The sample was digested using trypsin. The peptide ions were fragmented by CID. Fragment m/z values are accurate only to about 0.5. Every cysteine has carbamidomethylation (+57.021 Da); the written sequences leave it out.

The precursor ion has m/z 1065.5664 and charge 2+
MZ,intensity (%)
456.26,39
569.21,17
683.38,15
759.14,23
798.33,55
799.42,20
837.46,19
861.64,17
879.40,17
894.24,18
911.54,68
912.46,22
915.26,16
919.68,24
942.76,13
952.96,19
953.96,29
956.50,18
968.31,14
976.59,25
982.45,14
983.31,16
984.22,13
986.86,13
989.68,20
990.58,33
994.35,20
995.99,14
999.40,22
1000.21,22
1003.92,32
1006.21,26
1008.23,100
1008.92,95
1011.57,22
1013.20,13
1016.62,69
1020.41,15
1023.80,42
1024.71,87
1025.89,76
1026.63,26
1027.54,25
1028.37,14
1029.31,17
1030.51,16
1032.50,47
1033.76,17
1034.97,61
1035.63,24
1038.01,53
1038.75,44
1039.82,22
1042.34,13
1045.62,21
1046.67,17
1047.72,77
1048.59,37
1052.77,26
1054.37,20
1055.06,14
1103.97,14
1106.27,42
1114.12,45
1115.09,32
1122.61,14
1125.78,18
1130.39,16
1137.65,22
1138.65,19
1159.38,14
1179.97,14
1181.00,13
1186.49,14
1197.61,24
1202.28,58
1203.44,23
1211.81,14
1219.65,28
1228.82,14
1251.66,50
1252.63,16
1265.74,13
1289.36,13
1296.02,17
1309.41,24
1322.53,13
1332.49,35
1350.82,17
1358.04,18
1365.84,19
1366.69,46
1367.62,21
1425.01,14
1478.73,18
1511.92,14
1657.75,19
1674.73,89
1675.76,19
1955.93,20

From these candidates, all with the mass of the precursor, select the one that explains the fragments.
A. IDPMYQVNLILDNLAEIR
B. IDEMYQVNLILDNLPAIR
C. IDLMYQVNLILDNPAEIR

Option B.

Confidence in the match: 0.99
Matched peaks: 456.26: y4, 569.21: y5, 683.38: y6, 798.33: y7, 911.54: y8, 1024.71: y9, 1137.65: y10, 1251.66: y11, 1350.82: y12, 1478.73: y13, 1008.92: y17^2, 879.40: b7, 1106.27: b9, 1219.65: b10, 1332.49: b11, 1674.73: b14, 1955.93: b17, 1657.75: b14-NH3, 799.42: y7+i, 912.46: y8+i, 1138.65: y10+i, 1252.63: y11+i, 1675.76: b14+i